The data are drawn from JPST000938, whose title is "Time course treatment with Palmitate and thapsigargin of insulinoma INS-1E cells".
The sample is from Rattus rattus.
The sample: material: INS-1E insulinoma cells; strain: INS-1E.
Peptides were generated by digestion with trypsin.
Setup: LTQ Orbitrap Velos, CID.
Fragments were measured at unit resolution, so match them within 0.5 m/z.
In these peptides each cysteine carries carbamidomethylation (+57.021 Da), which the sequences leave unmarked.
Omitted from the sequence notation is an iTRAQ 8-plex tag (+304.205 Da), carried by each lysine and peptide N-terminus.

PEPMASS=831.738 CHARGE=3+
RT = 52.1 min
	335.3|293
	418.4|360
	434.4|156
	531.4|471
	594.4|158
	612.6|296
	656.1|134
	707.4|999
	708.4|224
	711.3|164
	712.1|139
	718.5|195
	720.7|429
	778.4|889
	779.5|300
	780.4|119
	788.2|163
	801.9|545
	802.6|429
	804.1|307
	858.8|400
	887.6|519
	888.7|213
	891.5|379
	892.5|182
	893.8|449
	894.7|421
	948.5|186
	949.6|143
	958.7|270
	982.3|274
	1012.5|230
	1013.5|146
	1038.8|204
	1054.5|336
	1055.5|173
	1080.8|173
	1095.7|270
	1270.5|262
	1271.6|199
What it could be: {"IIPSGDAHQSEYIAPCDCR": 0.90}
Modifications: only the fixed ones; Elemental formula: C98[13C]7H165N30[15N]O35S2; Monoisotopic mass: 2492.1731 Da; Intensity explained: 73%; Neutral mass: 2492.192 Da
What each peak is:
m/z 335.3: y2
m/z 707.4: y5
m/z 778.4: y6
m/z 891.5: y7
m/z 1054.5: y8
m/z 1270.5: y10
m/z 804.1: y13(2+)
m/z 982.3: y17(2+)
m/z 1038.8: y18(2+)
m/z 418.4: b1
m/z 531.4: b2
m/z 887.6: b6
m/z 958.7: b7
m/z 1095.7: b8
m/z 612.6: b9(2+)
m/z 656.1: b10(2+)
m/z 720.7: b11(2+)
m/z 801.9: b12(2+)
m/z 858.8: b13(2+)
m/z 708.4: y5 13C
m/z 779.5: y6 13C
m/z 888.7: b6 13C
m/z 892.5: y7 13C
m/z 1055.5: y8 13C
m/z 1271.6: y10 13C